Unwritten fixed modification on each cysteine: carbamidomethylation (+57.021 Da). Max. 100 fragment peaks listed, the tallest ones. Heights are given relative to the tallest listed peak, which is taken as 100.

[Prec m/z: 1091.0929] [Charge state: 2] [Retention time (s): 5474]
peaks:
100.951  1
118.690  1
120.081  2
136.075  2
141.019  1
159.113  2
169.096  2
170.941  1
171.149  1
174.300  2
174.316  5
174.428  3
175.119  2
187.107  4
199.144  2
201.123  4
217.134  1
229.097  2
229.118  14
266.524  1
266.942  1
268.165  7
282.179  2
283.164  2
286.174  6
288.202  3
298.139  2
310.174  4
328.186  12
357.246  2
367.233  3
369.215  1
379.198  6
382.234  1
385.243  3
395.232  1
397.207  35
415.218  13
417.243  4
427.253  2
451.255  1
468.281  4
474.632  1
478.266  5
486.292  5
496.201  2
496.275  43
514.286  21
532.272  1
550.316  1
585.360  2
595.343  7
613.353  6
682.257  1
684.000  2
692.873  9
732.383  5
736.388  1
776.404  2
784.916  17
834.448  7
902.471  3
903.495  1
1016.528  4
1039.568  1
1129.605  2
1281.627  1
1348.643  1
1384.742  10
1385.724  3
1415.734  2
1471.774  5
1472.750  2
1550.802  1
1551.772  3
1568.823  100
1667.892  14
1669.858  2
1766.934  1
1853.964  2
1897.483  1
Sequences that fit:
#1 EVVSVVPSPSALNGLSLDEIR, probability 99%
Mods: none | Molecular formula: C95H161N25O33 | Theoretical neutral mass: 2180.1689 Da | Mass error: +1.1 ppm | Explained intensity: 82%
Marked peaks:
175.12 y1
288.20 y2
417.24 y3
532.27 y4
732.38 y6
1016.53 y9
1384.74 y13
692.87 y13 2+
1471.77 y14
736.39 y14 2+
1568.82 y15
784.92 y15 2+
1667.89 y16
834.45 y16 2+
229.12 b2
328.19 b3
415.22 b4
514.29 b5
613.35 b6
1550.80 y15-H2O
776.40 y15-NH3 2+
310.17 b3-H2O
397.21 b4-H2O
496.28 b5-H2O
595.34 b6-H2O
201.12 a2
486.29 a5
585.36 a6
159.11 internal-VS-CO
169.10 internal-VS-H2O
171.15 internal-VV-CO
187.11 internal-VS
199.14 internal-VV
268.17 internal-VVS-H2O
286.17 internal-VVS
369.22 internal-PSAL
385.24 internal-VVSV

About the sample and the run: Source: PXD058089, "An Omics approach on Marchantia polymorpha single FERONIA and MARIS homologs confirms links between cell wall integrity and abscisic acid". Sampled organism(s): Marchantia polymorpha. Experimental condition: run type: fraction series; material: thallus with rhizoids; pooled conditions: Tak-1, Tak-2, Mpfer-1, Mpmri-1; extract: strong cation exchange fractionation; fraction: SCX fraction 6. Proteolysis was carried out with trypsin. MS instrument: Q Exactive Plus | fragmentation: HCD.